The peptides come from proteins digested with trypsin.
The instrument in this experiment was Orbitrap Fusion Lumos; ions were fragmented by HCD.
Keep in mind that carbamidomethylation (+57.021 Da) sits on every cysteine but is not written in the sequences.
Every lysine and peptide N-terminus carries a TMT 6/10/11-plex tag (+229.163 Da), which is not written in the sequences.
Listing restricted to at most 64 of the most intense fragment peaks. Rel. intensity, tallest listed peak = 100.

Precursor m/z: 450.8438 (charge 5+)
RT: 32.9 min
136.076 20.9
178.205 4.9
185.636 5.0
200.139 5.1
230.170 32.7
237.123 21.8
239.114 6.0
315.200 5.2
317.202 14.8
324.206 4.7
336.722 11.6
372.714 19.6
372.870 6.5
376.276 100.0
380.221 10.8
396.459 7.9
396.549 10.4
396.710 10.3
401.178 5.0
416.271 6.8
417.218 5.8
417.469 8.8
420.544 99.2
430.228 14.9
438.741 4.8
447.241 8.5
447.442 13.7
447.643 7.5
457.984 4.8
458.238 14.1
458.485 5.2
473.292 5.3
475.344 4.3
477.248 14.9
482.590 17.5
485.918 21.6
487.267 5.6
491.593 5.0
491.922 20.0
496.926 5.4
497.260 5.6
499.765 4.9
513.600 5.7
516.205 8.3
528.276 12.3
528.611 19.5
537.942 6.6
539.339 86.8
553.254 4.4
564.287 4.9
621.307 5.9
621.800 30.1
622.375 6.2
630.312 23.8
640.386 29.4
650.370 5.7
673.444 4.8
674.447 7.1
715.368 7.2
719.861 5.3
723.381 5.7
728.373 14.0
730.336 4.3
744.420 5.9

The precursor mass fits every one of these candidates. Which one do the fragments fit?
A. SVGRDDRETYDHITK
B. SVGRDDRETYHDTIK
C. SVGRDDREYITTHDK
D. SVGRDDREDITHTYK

Answer: D

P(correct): 99%
Annotation: 376.276 y(1), 539.339 y(2), 640.386 y(3), 317.202 b(1), 416.271 b(2), 473.292 b(3), 315.200 b(4)^2+, 744.420 b(5), 372.714 b(5)^2+, 430.228 b(6)^2+, 630.312 b(9)^2+, 420.544 b(9)^3+, 458.238 b(10)^3+, 491.922 b(11)^3+, 622.375 y(3)-H2O, 380.221 y(4)-H2O^2+, 499.765 b(7)-NH3^2+, 564.287 b(8)-NH3^2+, 621.307 b(9)-H2O^2+, 621.800 b(9)-NH3^2+, 728.373 b(11)-H2O^2+, 447.241 p-H2O^5+, 447.442 p-NH3^5+, 239.114 int(TH), 401.178 int(DRE), 516.205 int(DDRE), 136.076 imm(Y), 230.170 whole tag, 447.643 p-NH3^5+ isotope